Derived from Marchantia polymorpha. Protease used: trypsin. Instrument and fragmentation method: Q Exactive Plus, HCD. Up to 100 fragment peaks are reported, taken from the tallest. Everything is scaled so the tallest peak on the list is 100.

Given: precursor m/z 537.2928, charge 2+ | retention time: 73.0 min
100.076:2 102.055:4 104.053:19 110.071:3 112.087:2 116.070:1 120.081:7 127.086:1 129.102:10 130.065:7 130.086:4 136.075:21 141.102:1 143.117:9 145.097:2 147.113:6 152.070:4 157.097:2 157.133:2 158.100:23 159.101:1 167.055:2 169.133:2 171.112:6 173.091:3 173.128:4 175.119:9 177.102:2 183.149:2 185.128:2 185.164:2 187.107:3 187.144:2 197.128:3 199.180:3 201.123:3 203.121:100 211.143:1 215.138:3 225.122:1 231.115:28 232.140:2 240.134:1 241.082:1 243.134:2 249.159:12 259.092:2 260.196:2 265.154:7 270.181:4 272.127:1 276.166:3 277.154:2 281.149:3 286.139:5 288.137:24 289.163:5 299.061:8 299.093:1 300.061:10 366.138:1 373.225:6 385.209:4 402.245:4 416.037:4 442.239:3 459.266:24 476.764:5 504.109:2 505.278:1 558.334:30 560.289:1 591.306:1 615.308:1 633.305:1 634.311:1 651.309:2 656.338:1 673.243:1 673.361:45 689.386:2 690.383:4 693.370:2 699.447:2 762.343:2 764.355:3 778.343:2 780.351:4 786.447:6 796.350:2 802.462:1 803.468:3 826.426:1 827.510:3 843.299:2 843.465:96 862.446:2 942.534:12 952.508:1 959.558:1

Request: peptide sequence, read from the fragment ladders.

With a charge of 2+, the precursor at m/z 537.2928 amounts to 1072.571 Da as a neutral molecule.

With water plus a proton (19.018) as the starting point, the y ladder from the C-terminus reads:
y1 175.119: +156.101 = R
y2 232.140: +57.021 = G
y3 289.163: +57.023 = G
y4 402.245: +113.082 = L/I
y5 459.266: +57.021 = G
y6 558.334: +99.068 = V
y7 673.361: +115.027 = D
y8 786.447: +113.086 = L/I
y9 843.465: +57.018 = G
y10 942.534: +99.069 = V
Final y -> MH+: 131.04 = M

In the b series, reading runs from the N-terminus and begins at a proton (1.007):
b2 231.115: +230.108 = a gap that fits E + T, or M + V (order open)
b3 288.137: +57.022 = G

We match the spectrum to MVGIDVGLGGR, calculated mass 1072.570 Da. Telling L from I takes more than these masses.

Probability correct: 99%
What each peak is: 104.053 [immonium M]; 112.087 [immonium R-NH3]; 129.102 [int. VG-CO]; 143.117 [int. GI-CO]; 157.097 [int. VG]; 171.112 [int. GI]; 175.119 [y1]; 203.121 [a2]; 231.115 [b2]; 232.140 [y2]; 270.181 [int. VGI]; 286.139 [int. GID]; 288.137 [b3]; 289.163 [y3]; 385.209 [y8-NH3++]; 402.245 [y4]; 442.239 [y5-NH3]; 459.266 [y5]; 558.334 [y6]; 656.338 [y7-NH3]; 673.361 [y7]; 786.447 [y8]; 843.465 [y9]; 942.534 [y10]